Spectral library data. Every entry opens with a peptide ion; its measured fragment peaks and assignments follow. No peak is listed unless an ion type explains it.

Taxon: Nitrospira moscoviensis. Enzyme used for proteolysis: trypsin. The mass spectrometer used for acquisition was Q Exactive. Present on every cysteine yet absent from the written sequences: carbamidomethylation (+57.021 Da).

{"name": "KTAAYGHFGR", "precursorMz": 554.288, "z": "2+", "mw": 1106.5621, "x": [84.081, 101.108, 110.071, 112.087, 120.081, 136.076, 158.092, 175.118, 439.715, 516.269, 573.286, 736.347, 807.386, 878.417, 979.469], "relInt": [100, 11, 30, 6, 6, 10, 9, 53, 7, 5, 12, 12, 9, 23, 18], "annotation": ["immonium K-NH3", "a1", "immonium H", "immonium R-NH3", "immonium F", "immonium Y", "y1-NH3", "y1", "y8²⁺", "y4", "y5", "y6", "y7", "y8", "y9"]}
Probability correct: 99%